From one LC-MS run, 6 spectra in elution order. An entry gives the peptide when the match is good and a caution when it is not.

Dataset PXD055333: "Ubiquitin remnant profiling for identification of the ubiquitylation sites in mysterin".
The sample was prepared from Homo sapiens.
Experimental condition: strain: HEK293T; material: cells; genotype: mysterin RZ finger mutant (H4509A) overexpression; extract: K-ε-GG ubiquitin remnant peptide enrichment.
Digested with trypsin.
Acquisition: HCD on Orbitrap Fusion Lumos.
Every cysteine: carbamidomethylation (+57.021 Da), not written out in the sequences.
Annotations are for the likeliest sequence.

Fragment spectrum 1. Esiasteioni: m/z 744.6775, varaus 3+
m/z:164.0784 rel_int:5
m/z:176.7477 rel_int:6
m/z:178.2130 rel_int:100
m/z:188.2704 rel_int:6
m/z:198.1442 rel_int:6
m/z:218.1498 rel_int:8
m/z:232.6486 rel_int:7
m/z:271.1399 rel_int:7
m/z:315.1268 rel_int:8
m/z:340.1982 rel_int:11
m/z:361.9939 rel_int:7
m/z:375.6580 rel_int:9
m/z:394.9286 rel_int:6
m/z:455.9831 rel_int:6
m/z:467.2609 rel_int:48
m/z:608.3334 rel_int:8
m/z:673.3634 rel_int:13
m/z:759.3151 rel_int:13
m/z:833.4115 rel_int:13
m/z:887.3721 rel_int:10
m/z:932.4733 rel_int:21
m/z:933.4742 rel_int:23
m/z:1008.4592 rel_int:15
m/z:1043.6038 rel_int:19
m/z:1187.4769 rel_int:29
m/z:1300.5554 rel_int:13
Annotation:
y2 218.1498
y6 759.3151
y7 887.3721
y10 1187.4769
y11 1300.5554
b2 340.1982
b5 673.3634
b6 833.4115
b7 932.4733
b7+i 933.4742
Candidates, best first:
* PK[GG]FSVCVLGDQQHCDEAK, 90%

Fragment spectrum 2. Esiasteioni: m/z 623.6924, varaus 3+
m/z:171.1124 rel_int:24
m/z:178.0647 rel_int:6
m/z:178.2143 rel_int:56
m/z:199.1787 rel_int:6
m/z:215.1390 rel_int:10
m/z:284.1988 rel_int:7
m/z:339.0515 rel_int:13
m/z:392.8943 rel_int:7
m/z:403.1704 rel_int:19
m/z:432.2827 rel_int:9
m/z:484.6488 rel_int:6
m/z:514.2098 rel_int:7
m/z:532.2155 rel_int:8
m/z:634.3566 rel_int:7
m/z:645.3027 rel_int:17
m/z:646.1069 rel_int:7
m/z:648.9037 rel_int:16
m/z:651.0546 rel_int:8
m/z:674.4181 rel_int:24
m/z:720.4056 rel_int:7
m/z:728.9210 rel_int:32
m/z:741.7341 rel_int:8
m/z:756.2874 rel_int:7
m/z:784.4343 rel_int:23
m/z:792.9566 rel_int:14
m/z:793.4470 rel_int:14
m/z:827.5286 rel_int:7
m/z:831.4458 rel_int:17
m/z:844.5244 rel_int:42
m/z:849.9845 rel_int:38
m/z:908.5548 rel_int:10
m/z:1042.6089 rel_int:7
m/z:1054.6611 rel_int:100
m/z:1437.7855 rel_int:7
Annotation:
y4 432.2827
y5 674.4181
y7 844.5244
y9 1054.6611
y10^2 648.9037
y11^2 728.9210
y12^2 793.4470
y13^2 849.9845
b2 171.1124
b3 284.1988
b11 1437.7855
y11-17^2 720.4056
y12-18^2 784.4343
int(ECK[GG]-18) 514.2098
int(ECK[GG]) 532.2155
int(LECK[GG]) 645.3027
Candidates, best first:
* AVLECK[GG]PLGIK[GG]TALK, 85%

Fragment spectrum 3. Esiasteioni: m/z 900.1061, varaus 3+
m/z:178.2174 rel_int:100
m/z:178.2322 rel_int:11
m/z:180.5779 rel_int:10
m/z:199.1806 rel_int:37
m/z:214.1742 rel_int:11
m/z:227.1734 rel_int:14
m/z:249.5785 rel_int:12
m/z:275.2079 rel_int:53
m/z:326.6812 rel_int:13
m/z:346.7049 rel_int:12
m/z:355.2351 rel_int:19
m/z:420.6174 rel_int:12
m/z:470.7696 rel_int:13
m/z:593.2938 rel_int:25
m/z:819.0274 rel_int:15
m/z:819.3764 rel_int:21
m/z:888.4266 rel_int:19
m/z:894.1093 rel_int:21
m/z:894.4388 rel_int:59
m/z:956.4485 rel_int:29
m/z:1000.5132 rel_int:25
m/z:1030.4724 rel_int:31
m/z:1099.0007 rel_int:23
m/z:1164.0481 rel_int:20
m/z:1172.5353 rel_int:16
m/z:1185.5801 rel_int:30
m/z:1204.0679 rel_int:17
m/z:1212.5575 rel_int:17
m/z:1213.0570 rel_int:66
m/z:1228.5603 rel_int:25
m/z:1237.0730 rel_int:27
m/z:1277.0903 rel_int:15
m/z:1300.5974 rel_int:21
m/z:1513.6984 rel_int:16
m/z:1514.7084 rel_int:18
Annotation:
y2 275.2079
y9 1000.5132
y11 1185.5801
y11^2 593.2938
y12 1300.5974
y16^2 888.4266
y18^2 1030.4724
y19^2 1099.0007
y20^2 1172.5353
b2 227.1734
b3 355.2351
b12 1513.6984
b21^2 1212.5575
y20-17^2 1164.0481
a2 199.1806
prec-18^3 894.1093
prec-17^3 894.4388
b12+i 1514.7084
Candidates, best first:
* LIQFHFHW[Dioxidation]GSLDGQGSEHTVDKK, 35%

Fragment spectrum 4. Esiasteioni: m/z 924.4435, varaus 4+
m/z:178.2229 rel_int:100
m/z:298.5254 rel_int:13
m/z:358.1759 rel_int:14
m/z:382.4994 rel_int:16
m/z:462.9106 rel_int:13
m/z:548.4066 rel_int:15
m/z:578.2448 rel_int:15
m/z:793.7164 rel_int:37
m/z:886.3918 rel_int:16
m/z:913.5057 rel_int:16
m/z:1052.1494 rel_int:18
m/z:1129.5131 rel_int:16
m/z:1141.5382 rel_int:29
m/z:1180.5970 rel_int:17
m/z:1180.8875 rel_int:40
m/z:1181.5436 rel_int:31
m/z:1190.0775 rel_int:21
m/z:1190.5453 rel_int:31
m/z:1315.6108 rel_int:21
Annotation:
y9 1129.5131
y14^2 886.3918
y19^2 1141.5382
y20^2 1190.0775
y20^3 793.7164
b11 1315.6108
y20-17^2 1181.5436
Candidates, best first:
* GPPPEYPFK[GG]GMPPQSVVCKPQEPGHFYSEHR with an M+1 precursor, 60%

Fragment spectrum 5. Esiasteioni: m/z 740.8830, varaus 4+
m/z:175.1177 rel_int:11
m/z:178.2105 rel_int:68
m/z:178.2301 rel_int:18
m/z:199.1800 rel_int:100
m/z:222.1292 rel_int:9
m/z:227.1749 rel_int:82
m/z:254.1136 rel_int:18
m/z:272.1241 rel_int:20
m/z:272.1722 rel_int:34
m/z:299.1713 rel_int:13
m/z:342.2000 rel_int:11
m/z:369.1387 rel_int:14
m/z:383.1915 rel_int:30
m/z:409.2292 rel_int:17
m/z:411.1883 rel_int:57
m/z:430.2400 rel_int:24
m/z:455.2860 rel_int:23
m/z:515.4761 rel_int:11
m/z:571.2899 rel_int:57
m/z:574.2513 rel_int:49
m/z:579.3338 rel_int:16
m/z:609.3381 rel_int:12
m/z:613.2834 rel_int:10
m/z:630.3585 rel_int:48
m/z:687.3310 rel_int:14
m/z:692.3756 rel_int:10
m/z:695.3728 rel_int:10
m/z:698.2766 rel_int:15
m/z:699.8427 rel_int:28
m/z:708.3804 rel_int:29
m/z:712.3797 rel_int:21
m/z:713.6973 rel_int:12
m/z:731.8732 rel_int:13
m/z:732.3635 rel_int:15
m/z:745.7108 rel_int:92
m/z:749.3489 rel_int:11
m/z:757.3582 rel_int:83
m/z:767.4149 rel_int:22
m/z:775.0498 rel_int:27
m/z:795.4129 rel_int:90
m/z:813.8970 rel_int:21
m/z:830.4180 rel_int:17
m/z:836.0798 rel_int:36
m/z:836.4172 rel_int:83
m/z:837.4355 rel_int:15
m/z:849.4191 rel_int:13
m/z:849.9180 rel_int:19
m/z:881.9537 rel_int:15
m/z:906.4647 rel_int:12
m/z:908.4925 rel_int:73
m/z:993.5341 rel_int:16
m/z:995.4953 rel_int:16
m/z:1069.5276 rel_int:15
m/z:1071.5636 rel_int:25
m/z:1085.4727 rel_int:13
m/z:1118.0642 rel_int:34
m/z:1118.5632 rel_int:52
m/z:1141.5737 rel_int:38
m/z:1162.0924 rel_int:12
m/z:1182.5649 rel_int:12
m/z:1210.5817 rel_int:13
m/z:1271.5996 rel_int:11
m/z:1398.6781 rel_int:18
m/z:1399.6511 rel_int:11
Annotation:
y1 175.1177
y4 430.2400
y6 630.3585
y7 767.4149
y10 1141.5737
y10^2 571.2899
y13 1398.6781
y13^2 699.8427
y14^2 757.3582
y15^2 813.8970
y16^2 849.4191
y19^2 1069.5276
y20^2 1118.0642
y20^3 745.7108
y23^3 836.0798
b2 227.1749
b4 455.2860
b16-17^2 837.4355
a2 199.1800
int(PSS-18) 254.1136
int(PSS) 272.1241
int(LLD) 342.2000
int(SPPT) 383.1915
int(PPTK[GG]A) 609.3381
y23^3+i 836.4172
y16^2+i 849.9180
y20^2+i 1118.5632
Candidates, best first:
* LLLDPSSPPTK[GG]ALN[Deamidated]GAEPNYHSLPSAR, 90%

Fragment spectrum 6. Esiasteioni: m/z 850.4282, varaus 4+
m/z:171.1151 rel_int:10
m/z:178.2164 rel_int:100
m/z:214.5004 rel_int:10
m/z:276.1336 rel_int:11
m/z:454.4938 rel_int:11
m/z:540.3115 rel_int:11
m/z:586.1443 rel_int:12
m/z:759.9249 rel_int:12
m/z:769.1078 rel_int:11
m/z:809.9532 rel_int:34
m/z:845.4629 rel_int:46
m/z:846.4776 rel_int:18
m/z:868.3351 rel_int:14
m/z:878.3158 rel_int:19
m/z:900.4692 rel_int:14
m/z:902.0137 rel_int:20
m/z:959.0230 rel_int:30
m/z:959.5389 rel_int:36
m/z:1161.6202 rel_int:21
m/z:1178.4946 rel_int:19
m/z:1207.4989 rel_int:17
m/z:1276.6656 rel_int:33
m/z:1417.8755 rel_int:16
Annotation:
y9 1276.6656
y12^2 809.9532
y12^3 540.3115
y13^2 845.4629
y14^2 902.0137
y15^2 959.0230
b12 1207.4989
y8-18 1161.6202
int(FQ) 276.1336
Candidates, best first:
* YGEDGLAGESVEFQNLATLKPSNKAFEK[GG]K[GG], 15%
* YGEDGLAGESVEFQNLATLKPSNK[GG]AFEK[GG]K, 10%
* YGEDGLAGESVEFQNLATLKPSNK[GG]AFEKK[GG], 10%
These differ only in where the modification sits.